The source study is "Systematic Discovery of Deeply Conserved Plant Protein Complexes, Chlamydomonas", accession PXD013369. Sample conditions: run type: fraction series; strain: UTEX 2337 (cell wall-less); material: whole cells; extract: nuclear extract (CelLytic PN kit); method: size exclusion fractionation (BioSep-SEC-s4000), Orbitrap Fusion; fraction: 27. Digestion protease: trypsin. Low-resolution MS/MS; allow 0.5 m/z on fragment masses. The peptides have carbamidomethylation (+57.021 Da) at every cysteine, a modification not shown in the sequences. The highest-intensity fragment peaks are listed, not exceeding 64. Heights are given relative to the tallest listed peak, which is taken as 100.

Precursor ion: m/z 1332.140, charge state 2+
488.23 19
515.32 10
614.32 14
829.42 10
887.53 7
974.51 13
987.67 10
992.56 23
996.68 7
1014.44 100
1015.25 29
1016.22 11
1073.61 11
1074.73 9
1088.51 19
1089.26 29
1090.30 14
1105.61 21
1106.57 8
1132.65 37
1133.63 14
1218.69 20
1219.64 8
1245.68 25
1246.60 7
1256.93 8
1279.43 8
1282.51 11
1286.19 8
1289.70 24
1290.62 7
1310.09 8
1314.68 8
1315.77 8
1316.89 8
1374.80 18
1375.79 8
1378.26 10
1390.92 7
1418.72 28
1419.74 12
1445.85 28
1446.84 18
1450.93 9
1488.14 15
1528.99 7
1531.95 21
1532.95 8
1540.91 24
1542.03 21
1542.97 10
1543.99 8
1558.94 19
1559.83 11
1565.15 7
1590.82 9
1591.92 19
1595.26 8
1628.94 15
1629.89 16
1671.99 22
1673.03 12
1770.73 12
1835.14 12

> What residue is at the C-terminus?
Arginine, i.e. R.

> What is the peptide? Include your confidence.
[-17.0265]-QHEHVSQYLLAELGTSGNLDGQQR (confident)

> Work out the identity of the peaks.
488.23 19 y4
515.32 10 b4
614.32 14 b5
829.42 10 b7
887.53 7 y8
974.51 13 b8-H2O or y9
987.67 10 n/a
992.56 23 b8
996.68 7 n/a
1014.44 100 n/a
1015.25 29 n/a
1016.22 11 n/a
1073.61 11 n/a
1074.73 9 n/a
1088.51 19 b9-NH3
1089.26 29 n/a
1090.30 14 n/a
1105.61 21 b9
1106.57 8 b9 iso1
1132.65 37 y11
1133.63 14 y11 iso1
1218.69 20 b10
1219.64 8 b10 iso1
1245.68 25 y12
1246.60 7 y12 iso1
1256.93 8 n/a
1279.43 8 n/a
1282.51 11 n/a
1286.19 8 n/a
1289.70 24 b11
1290.62 7 b11 iso1
1310.09 8 n/a
1314.68 8 n/a
1315.77 8 n/a
1316.89 8 n/a
1374.80 18 y13
1375.79 8 y13 iso1
1378.26 10 n/a
1390.92 7 a12
1418.72 28 b12
1419.74 12 b12 iso1
1445.85 28 y14
1446.84 18 y14 iso1
1450.93 9 n/a
1488.14 15 n/a
1528.99 7 n/a
1531.95 21 b13
1532.95 8 b13 iso1
1540.91 24 y15-H2O
1542.03 21 y15-H2O iso1
1542.97 10 n/a
1543.99 8 n/a
1558.94 19 y15
1559.83 11 y15 iso1
1565.15 7 n/a
1590.82 9 n/a
1591.92 19 n/a
1595.26 8 n/a
1628.94 15 n/a
1629.89 16 n/a
1671.99 22 y16
1673.03 12 y16 iso1
1770.73 12 n/a
1835.14 12 y17

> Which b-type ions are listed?
b4, b5, b7, b8, b9, b10, b11, b12 and b13.

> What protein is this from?
Eukaryotic translation initiation factor 2 subunit beta (CHLRE_12g531550v5, A0A2K3D4U8), residues 176 to 199.